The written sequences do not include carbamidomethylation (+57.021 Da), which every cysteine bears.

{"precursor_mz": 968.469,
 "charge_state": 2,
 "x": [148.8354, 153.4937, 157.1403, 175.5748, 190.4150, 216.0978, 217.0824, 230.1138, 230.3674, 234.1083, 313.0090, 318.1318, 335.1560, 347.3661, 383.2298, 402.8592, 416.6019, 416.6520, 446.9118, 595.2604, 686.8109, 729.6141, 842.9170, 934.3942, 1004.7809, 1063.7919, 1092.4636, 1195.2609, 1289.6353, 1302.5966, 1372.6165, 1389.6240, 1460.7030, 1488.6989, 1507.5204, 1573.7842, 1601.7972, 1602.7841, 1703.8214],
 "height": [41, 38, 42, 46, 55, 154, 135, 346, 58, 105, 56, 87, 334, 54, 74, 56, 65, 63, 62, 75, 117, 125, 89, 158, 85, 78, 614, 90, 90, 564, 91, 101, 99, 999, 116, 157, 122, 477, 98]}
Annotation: 234.1083 y2 +QS; 335.1560 y3 +T; 934.3942 b7; 1092.4636 b9 +TG; 595.2604 b10 2+ +P; 1302.5966 b11 +L; 1389.6240 b12 +S; 1488.6989 b13 +V; 1601.7972 b14 +L; 216.0978 y2-H2O; 217.0824 y2-NH3; 318.1318 y3-NH3; 1372.6165 b12-NH3; 686.8109 b12-NH3 2+; 842.9170 b15-H2O 2+; 1460.7030 a13; 1573.7842 a14; 230.1138 internal-TQ
Proposed sequence: REEEEFNTGPLSVLTQS [0.99]
PTMs: none
Calculated mass: 1934.9222 Da
Explained intensity: 70%
Bonds covered: 8 of 16
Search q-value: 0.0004
Protein: Small nuclear ribonucleoprotein Sm D2 (Snrpd2, P62317)
Residues: 19-35
Protein's organism: Mus musculus
Residues the ladder does not order: R1-N7, T8-G9, Q16-S17

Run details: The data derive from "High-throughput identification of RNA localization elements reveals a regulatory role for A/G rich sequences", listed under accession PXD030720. Organism(s): Mus musculus. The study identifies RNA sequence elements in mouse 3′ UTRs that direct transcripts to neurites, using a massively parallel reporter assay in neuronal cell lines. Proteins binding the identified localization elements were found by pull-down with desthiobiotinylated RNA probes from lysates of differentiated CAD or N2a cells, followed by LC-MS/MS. The sample: material: RNA pull-down eluate from differentiated neuronal cell lysate; extract: desthiobiotinylated RNA affinity purification. The sample was digested using trypsin. The peptides were measured on Q Exactive HF. These are deconvoluted peaks, so an ion of higher charge, the precursor included, can appear at its 1+ m/z.